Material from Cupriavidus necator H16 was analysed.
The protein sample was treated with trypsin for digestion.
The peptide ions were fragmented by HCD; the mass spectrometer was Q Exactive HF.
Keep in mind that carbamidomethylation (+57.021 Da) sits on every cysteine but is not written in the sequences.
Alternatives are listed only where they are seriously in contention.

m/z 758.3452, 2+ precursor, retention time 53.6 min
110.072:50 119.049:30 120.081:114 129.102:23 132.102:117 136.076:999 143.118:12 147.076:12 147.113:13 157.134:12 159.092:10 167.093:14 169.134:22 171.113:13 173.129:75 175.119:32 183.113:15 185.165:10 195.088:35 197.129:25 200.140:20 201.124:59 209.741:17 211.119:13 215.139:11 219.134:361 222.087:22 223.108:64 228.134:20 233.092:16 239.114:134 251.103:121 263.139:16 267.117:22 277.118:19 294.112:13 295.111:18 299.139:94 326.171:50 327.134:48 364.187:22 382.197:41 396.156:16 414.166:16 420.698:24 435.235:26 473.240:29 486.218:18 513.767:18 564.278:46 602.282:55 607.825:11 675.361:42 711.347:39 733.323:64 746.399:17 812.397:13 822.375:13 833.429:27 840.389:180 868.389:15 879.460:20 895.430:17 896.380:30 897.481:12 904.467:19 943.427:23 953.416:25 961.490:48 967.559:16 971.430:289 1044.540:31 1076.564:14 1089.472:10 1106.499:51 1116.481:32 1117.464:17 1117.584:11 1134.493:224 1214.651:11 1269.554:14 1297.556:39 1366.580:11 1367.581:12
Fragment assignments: immonium H at 110.072, immonium F at 120.081, y1 at 132.102, immonium Y at 136.076, int(PV-CO) at 169.134, int(PV) at 197.129, y2-H2O at 201.124, a2 at 211.119, y2 at 219.134, int(YS-CO) at 223.108, int(YS-H2O) at 233.092, b2 at 239.114, int(YS) at 251.103, int(MY-CO) at 267.117, int(EF) at 277.118, int(MY) at 295.111, int(YY-CO) at 299.139, int(PVE) at 326.171, int(YY) at 327.134, y3-H2O at 364.187, y3 at 382.197, int(YYS-H2O) at 396.156, int(YYS) at 414.166, b7 2+ at 420.698, b4 at 435.235, int(PVEF) at 473.240, b8 2+ at 486.218, b5 at 564.278, int(PVEFE) at 602.282, b6 at 711.347, int(PVEFEM) at 733.323, a7 at 812.397, b7-H2O at 822.375, b7 at 840.389, b8-H2O at 953.416, b8 at 971.430, a9 at 1106.499, b9-H2O at 1116.481, b9 at 1134.493, a10 at 1269.554, b10 at 1297.556, b11-H2O at 1366.580, b11-H2O 13C at 1367.581
Match: THPVEFEMYYSL
Estimated probability: 99%
Formula: C71H98N14O21S | Calculated mass: 1514.6752 Da | Precursor error: +0.4 ppm | Bond coverage: 9 of 11 | From protein: Glutamine synthetase (glnA1, Q0K990) | Residues: 460-471 | Organism: Cupriavidus necator | Neutral mass: 1514.676 Da | Termini: one end was not made by the enzyme | Stretches of unproven order: T1-H2, P3-V4